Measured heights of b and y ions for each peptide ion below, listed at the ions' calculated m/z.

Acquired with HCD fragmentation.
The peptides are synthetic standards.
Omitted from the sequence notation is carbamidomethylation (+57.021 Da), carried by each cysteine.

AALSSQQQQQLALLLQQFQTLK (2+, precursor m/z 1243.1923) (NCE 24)
"147.113","29" y1;
"256.166","32" b3;
"260.197","77" y2;
"343.198","61" b4;
"361.245","277" y3;
"430.230","25" b5;
"489.303","224" y4;
"558.288","130" b6;
"636.372","307" y5;
"686.347","227" b7;
"764.430","400" y6;
"814.405","234" b8;
"892.489","750" y7;
"900.523","11" y15²⁺;
"942.464","231" b9;
"964.552","32" y16²⁺;
"1005.573","999" y8;
"1028.581","70" y17²⁺;
"1070.522","271" b10;
"1072.097","71" y18²⁺;
"1115.613","115" y19²⁺;
"1118.657","882" y9;
"1172.155","106" y20²⁺;
"1183.607","423" b11;
"1207.674","23" y21²⁺;
"1231.741","618" y10;
"1254.644","390" b12;
"1302.778","667" y11;
"1367.728","377" b13;
"1415.862","321" y12;
"1480.812","308" b14;
"1543.921","256" y13;
"1593.896","150" b15;
"1671.979","190" y14;
"1721.954","56" b16;
"1800.038","151" y15;
"1850.013","34" b17;
"1928.096","90" y16;
"1997.081","21" b18

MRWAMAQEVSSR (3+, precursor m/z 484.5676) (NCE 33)
"175.119","489" y1;
"262.151","172" y2;
"273.136","46" b4²⁺;
"288.149","82" b2;
"349.183","742" y3;
"374.175","58" b6²⁺;
"448.251","853" y4;
"474.228","82" b3;
"545.265","564" b4;
"577.294","999" y5;
"660.828","64" y11²⁺;
"676.306","709" b5;
"705.353","313" y6;
"747.343","496" b6;
"776.390","214" y7;
"875.401","214" b7;
"1004.444","146" b8

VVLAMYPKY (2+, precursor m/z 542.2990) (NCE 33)
"182.081","62" y1;
"199.144","581" b2;
"310.176","133" y2;
"312.228","107" b3;
"383.265","32" b4;
"407.229","999" y3;
"514.306","10" b5;
"570.292","223" y4;
"701.333","201" y5;
"772.370","327" y6;
"885.454","619" y7;
"984.522","72" y8

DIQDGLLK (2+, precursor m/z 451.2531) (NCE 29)
"147.113","124" y1;
"229.118","201" b2;
"260.197","149" y2;
"337.198","48" y6²⁺;
"357.177","25" b3;
"373.281","19" y3;
"393.740","32" y7²⁺;
"430.302","192" y4;
"472.204","2" b4;
"529.225","12" b5;
"545.329","333" y5;
"642.309","9" b6;
"673.388","999" y6;
"786.472","5" y7

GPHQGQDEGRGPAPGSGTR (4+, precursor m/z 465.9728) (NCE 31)
"155.081","71" b2;
"175.119","90" y1;
"210.614","35" y4²⁺;
"239.114","14" b5²⁺;
"276.167","20" y2;
"287.651","847" y6²⁺;
"292.140","100" b3;
"303.143","22" b6²⁺;
"333.188","160" y3;
"360.657","52" b7²⁺;
"373.836","85" b11³⁺;
"406.187","37" b12³⁺;
"420.220","325" y4;
"425.178","20" b8²⁺;
"429.866","52" b13³⁺;
"462.217","22" b14³⁺;
"462.224","22" y14³⁺;
"477.242","883" y5;
"506.768","291" y11²⁺;
"531.739","40" b10²⁺;
"560.250","350" b11²⁺;
"569.603","13" y17³⁺;
"571.289","163" y12²⁺;
"574.294","372" y6;
"605.279","43" b6;
"608.776","62" b12²⁺;
"628.803","373" y13²⁺;
"644.295","999" b13²⁺;
"720.306","35" b7;
"721.332","89" b15²⁺